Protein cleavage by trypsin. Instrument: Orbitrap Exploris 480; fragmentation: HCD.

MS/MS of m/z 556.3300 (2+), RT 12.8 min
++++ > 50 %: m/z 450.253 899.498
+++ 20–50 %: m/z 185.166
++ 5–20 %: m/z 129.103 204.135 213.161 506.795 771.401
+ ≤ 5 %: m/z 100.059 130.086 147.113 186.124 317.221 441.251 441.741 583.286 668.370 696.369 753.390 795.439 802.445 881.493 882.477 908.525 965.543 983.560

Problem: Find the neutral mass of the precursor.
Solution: 1110.645 Da, the result of (m/z minus 1.00728) times 2.

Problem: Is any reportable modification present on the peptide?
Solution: None.

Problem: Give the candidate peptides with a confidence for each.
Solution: VIPAREELGK
Match probability: 0.99

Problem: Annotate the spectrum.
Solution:
y8++: 450.25
y8: 899.50
a2: 185.17
b2: 213.16
y9++: 506.80
y1-H2O: 129.10
y2: 204.14
y1: 147.11
PAREEL internal: 696.37
PAREE internal: 583.29
y8-H2O: 881.49
b7: 795.44
y8-NH3: 882.48
y7: 802.45
y8-NH3++: 441.74
y3: 317.22
b8: 908.53
y8-H2O++: 441.25
y1-NH3: 130.09
b9: 965.54
y2-H2O: 186.12

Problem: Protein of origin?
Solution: 4Fe-4S dicluster domain-containing protein (SAMN02745219_00916, A0A1M6DHD7, Desulfofundulus thermosubterraneus), residues 193 to 202.

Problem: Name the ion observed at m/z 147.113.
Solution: At m/z 147.113: y1, corresponding to the last residue (K), charge 1+.